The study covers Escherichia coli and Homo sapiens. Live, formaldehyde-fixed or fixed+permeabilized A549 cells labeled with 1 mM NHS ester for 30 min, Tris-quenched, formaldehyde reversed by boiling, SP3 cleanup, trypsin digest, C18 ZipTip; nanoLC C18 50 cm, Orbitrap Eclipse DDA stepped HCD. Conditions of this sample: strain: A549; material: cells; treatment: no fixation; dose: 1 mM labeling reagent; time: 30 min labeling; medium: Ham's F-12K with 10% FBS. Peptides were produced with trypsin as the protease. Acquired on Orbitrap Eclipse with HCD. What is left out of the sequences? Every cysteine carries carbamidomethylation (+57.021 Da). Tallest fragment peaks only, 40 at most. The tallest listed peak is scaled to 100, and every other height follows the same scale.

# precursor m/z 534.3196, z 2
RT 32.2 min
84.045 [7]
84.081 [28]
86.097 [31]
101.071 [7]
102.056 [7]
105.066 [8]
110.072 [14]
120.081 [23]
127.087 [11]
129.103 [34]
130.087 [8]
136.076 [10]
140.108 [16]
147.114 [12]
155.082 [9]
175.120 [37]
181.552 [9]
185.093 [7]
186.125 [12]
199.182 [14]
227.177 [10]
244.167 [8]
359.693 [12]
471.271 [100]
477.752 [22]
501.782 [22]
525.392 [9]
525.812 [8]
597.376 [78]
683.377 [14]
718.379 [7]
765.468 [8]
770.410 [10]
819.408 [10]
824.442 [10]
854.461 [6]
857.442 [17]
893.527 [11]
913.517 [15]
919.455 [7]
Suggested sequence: LLVRDPAQR
Assignment confidence: fairly confident
Alternative assignments: -
Modified residues: none
Molecular formula: C46H82N16O13
Monoisotopic mass: 1066.6247 Da
Precursor error: -0.1 ppm
Bonds covered: 4 of 8
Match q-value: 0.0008
Organism: Homo sapiens
Residues whose order the peaks leave open: V3-D5, P6-A7
Matched peaks:
immonium Q-NH3: 84.045
immonium L/I: 86.097
immonium Q: 101.071
y1: 175.120
a2: 199.182
b2: 227.177
y4: 471.271
p-NH3++: 525.812
b5: 597.376
b7: 765.468
y7-NH3: 824.442
b8: 893.527